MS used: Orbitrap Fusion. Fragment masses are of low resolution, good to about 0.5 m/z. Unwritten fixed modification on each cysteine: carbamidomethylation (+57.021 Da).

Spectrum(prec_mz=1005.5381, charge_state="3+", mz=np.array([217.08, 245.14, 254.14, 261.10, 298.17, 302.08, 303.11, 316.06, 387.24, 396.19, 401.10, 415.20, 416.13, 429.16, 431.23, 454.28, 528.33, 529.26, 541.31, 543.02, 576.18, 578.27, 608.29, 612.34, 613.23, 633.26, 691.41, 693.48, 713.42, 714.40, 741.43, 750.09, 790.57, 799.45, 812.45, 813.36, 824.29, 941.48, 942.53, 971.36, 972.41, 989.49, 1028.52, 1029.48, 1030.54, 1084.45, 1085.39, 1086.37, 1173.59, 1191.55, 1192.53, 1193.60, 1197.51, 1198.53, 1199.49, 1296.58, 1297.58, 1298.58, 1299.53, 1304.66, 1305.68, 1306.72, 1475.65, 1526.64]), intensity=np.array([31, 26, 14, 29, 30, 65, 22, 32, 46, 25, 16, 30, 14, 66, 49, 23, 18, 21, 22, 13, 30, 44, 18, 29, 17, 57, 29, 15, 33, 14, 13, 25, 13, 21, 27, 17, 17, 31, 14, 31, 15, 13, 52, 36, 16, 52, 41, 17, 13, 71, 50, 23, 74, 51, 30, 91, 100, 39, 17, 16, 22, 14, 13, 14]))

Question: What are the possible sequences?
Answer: VNSEQEHFLIVPFGLLYSEVTASSLVK(+8)
Certainty: 99%
Other possibilities: n/a

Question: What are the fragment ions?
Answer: 1296.58 b11, 1197.51 b10, 1191.55 y11, 1028.52 y10, 1084.45 b9, 1198.53 b10 M+1, 1192.53 y11 M+1, 1085.39 b9 M+1, 1029.48 y10 M+1, 713.42 y7, 971.36 b8, 941.48 y9, 612.34 y6, 812.45 y8, 454.28 y4, 541.31 y5, 799.45 b14++, 824.29 b7, 813.36 y8 M+1, 1304.66 y12, 972.41 b8 M+1, 254.14 y2, 942.53 y9 M+1, 714.40 y7 M+1, 543.02 b9++, 1173.59 y11-H2O, 790.57 b14-H2O++

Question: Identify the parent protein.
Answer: Alpha-adducin (ADD1, P35611), residues 173 to 199.